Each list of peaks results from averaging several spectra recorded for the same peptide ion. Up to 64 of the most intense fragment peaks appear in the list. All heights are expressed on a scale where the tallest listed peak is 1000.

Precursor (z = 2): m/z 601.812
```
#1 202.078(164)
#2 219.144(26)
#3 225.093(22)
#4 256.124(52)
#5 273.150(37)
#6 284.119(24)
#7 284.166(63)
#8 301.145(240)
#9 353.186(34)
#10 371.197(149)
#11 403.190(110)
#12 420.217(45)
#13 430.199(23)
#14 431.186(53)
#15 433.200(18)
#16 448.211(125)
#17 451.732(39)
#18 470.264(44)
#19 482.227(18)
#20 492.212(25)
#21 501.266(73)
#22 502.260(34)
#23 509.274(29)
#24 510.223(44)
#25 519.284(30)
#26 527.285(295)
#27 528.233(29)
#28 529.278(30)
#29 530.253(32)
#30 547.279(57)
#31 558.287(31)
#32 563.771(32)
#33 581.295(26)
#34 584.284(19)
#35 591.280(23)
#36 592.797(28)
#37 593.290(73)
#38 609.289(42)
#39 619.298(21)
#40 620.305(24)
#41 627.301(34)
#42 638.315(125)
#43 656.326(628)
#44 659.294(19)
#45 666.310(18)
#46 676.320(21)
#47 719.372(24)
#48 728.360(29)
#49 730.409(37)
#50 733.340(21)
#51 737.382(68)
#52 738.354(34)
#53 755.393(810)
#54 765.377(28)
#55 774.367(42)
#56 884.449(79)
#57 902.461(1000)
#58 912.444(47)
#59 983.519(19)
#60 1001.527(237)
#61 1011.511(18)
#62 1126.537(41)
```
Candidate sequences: {"SNVFVEGVSHK": "near certain, 99%"}
Mods: none | Molecular formula: C53H83N15O17 | Theoretical neutral mass: 1201.6091 Da | Intensity explained: 84%
Peaks accounted for: {"202.078": "b2", "225.093": "int(SH)", "273.150": "a3", "284.119": "b3-NH3", "284.166": "y2", "301.145": "b3", "353.186": "y3-H2O", "371.197": "y3", "420.217": "a4", "430.199": "b4-H2O", "431.186": "b4-NH3", "433.200": "int(FVEG)", "448.211": "b4", "451.732": "y8²⁺", "470.264": "y4", "501.266": "y9²⁺", "509.274": "y5-H2O", "519.284": "a5", "527.285": "y5", "530.253": "b5-NH3", "547.279": "b5", "558.287": "y10²⁺", "592.797": "precursor-H2O²⁺", "593.290": "precursor-NH3²⁺", "638.315": "y6-H2O", "656.326": "y6", "659.294": "b6-NH3", "676.320": "b6", "733.340": "b7", "737.382": "y7-H2O", "755.393": "y7", "884.449": "y8-H2O", "902.461": "y8", "983.519": "y9-H2O", "1001.527": "y9"}

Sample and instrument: The sample comes from Zea mays. Fragmentation used: CID.